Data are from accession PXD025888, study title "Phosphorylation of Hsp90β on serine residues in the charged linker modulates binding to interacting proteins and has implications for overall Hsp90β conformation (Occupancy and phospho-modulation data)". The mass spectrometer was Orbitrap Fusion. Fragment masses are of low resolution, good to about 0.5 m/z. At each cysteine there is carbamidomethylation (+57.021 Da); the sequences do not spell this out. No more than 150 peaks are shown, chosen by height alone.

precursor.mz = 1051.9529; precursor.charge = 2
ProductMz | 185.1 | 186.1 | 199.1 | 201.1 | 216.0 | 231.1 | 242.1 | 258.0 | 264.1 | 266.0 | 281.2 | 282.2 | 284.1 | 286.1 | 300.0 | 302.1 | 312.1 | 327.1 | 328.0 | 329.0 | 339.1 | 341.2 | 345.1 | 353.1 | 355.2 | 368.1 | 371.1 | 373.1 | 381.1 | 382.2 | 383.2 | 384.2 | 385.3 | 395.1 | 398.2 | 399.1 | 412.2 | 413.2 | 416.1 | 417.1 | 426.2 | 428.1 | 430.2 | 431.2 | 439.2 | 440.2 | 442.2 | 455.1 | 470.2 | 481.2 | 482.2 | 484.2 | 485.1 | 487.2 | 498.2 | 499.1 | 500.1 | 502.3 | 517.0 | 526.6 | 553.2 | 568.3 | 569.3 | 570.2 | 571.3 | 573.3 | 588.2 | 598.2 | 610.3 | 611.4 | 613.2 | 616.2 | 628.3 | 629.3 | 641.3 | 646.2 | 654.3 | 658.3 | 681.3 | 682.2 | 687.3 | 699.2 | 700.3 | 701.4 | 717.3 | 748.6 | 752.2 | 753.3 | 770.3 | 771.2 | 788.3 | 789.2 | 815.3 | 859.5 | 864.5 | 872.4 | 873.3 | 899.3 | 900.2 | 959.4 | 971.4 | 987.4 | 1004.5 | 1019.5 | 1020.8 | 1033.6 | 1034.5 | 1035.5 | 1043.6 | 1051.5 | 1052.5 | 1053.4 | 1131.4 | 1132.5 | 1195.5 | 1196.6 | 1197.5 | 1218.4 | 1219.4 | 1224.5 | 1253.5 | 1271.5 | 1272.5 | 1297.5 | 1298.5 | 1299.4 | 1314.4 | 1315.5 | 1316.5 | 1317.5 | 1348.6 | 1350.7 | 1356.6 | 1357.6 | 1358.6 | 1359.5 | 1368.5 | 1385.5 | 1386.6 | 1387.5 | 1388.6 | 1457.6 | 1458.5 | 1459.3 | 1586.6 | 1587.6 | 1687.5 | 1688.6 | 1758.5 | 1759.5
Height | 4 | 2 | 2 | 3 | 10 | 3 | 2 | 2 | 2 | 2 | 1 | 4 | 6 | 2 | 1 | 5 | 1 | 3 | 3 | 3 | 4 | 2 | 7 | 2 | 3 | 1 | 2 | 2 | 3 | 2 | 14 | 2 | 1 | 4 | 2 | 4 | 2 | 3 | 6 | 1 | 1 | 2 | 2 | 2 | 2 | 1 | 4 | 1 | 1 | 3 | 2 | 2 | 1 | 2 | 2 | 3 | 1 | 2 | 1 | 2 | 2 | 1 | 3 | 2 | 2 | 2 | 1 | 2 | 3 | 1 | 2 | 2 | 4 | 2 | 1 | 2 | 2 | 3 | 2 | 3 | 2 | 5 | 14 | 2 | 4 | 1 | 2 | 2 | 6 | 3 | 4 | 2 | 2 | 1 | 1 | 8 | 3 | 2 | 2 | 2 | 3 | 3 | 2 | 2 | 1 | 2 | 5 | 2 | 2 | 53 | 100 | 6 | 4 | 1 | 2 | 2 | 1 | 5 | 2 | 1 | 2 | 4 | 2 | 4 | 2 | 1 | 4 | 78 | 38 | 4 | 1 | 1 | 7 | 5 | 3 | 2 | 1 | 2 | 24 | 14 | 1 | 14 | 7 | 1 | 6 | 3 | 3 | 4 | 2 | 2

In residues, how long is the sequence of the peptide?
Length: 20 residues.

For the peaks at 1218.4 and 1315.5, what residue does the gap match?
The observed gap, 97.1, agrees with the residue mass of proline (P), 97.1.

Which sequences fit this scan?
SQEATEAAPSCVGDMADTPR(+10)
How sure: 0.99
Not ruled out: none in contention

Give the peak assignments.
185.1  y1
282.2  y2
383.2  y3
498.2  y4
569.3  y5
700.3  y6
815.3  y7
872.4  y8
971.4  y9
1131.4  y10
1218.4  y11
1315.5  y12
1386.6  y13
1457.6  y14
1586.6  y15
216.0  b2
345.1  b3
416.1  b4
646.2  b6
717.3  b7
788.3  b8
481.2  y4-NH3
1297.5  y12-H2O
199.1  b2-NH3
327.1  b3-H2O
398.2  b4-H2O
399.1  b4-NH3
499.1  b5-H2O
628.3  b6-H2O
699.2  b7-H2O
770.3  b8-H2O
1271.5  b13-NH3
1385.5  b14-H2O
384.2  y3 isotope
417.1  b4 isotope
701.4  y6 isotope
789.2  b8 isotope
873.3  y8 isotope
1219.4  y11 isotope
1272.5  b13-NH3 isotope
1316.5  y12 isotope
1387.5  y13 isotope
1458.5  y14 isotope

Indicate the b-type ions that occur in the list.
b2, b3, b4, b6, b7 and b8.

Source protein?
Septin-9 (SEPTIN9, Q9UHD8), residues 238 to 257.

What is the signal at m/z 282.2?
At m/z 282.2 the ion is y2, which denotes the last 2 residues (PR), charge 1+.